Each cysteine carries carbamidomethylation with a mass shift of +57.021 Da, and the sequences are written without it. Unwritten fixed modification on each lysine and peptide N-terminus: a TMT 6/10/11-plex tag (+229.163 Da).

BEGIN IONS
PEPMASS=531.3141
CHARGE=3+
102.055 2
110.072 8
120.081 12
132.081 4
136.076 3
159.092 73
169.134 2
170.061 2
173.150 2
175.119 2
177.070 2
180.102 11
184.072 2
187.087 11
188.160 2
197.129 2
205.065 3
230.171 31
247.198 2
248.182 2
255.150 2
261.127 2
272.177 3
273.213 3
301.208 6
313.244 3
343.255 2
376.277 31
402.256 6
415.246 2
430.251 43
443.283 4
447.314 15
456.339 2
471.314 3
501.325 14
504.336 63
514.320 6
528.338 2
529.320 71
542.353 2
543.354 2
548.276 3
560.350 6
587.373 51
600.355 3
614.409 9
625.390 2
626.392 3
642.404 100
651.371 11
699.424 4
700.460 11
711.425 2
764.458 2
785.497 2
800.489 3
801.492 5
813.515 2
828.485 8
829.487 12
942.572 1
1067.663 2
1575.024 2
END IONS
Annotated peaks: y1 +K = 376.277 | y2 +A = 447.314 | y3 +G = 504.336 | y4 +M(+15.99) = 651.371 | y5 +L = 764.458 | b1 +A = 301.208 | b2 +E = 430.251 | b3 +V = 529.320 | b4 +L = 642.404 | b5 +W = 828.485 | y4-CH4SO = 587.373 | y5-CH4SO = 700.460 | a1 = 273.213 | a2 = 402.256 | a3 = 501.325 | a4 = 614.409 | a5 = 800.489 | int. M(+15.99)G-CO = 177.070 | int. M(+15.99)G = 205.065 | int. LM(+15.99) = 261.127 | imm(E) = 102.055 | imm(W) = 159.092 | cleaved tag = 230.171
ID: AEVLWLM(+15.99)GAK
Chance of being right: 99%
Modifications: oxidation on M7 | Molecular formula: C68[13C]8H124N14[15N]2O18S | Calculated monoisotopic mass: 1590.9209 Da | Intensity explained: 79% | Bonds covered: 9 of 9 | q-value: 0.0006 | Protein: Pre-mRNA-processing factor 6 (PRPF6, O94906) | Precursor neutral mass: 1590.920 Da

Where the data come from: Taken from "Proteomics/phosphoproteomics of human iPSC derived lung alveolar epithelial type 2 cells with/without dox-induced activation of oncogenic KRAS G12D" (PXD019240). The biological material was derived from Homo sapiens. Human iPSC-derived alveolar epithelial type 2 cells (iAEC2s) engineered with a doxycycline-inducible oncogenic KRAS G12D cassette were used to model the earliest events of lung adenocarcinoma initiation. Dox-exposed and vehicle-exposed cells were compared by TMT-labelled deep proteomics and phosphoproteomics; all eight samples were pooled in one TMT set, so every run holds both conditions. Proteins were proteolysed with trypsin. Instrument for these spectra: Q Exactive HF-X. Peaks come from MaxQuant's processed lists, in which most multiply charged fragments are given as 1+.